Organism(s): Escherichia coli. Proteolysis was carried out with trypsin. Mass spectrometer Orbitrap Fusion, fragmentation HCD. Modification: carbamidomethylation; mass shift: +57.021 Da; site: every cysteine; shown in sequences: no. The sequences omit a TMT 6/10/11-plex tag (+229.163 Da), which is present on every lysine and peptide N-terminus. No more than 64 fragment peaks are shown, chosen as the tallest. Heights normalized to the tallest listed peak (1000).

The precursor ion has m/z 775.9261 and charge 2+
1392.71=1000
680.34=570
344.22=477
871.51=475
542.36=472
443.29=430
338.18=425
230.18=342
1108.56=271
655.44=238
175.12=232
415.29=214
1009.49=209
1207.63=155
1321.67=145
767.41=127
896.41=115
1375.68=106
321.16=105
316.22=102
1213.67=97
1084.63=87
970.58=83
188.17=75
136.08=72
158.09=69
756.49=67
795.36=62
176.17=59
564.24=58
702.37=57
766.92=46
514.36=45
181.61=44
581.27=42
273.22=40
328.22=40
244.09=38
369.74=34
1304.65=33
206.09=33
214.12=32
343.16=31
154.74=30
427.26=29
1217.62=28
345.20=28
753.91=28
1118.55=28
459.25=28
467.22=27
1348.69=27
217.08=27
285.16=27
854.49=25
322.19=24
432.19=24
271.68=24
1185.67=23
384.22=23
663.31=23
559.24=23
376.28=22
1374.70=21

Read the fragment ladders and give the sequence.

With m/z 775.9261 and charge 2+, the precursor has a neutral mass of 1549.838 Da.

The y series is read from the C-terminus and starts from water plus a proton (19.018):
y1 175.12: +156.10 = R
y2 338.18: +163.06 = Y
y3 467.22: +129.04 = E
y4 581.27: +114.05 = N
y5 680.34: +99.07 = V
y6 795.36: +115.02 = D
y7 896.41: +101.05 = T
y8 1009.49: +113.08 = L/I
y9 1108.56: +99.07 = V
y10 1207.63: +99.07 = V
Delta mass, final y ion to intact peptide (MH+): 343.21 = N with the terminal +229.16

b fragments, read from the N-terminus, starting with one proton (1.007):
b 655.44: +654.43 = an unassigned stretch
b 756.49: +101.05 = T
b 871.51: +115.02 = D
b 970.58: +99.07 = V
b 1084.63: +114.05 = N
b 1213.67: +129.04 = E
From the final b ion to the full peptide (MH+, water subtracted): 319.16 = maybe R + Y; order not shown

NVVITDVNEYR matches; calculated mass 1549.830 Da. Telling L from I takes more than these masses.

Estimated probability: 99%
Fragment annotation:
immonium Y 136.08
y1-NH3 158.09
y1 175.12
int(VN) 214.12
int(TD) 217.08
int(NE) 244.09
y2-NH3 321.16
y2 338.18
int(VNE) 343.16
y3 467.22
y4-NH3 564.24
y4 581.27
b4 655.44
y5-NH3 663.31
y5 680.34
b5 756.49
p-H2O²⁺ 766.92
p-NH3²⁺ 767.41
y6 795.36
b6-NH3 854.49
b6 871.51
y7 896.41
b7 970.58
y8 1009.49
b8 1084.63
y9 1108.56
a9 1185.67
y10 1207.63
b9 1213.67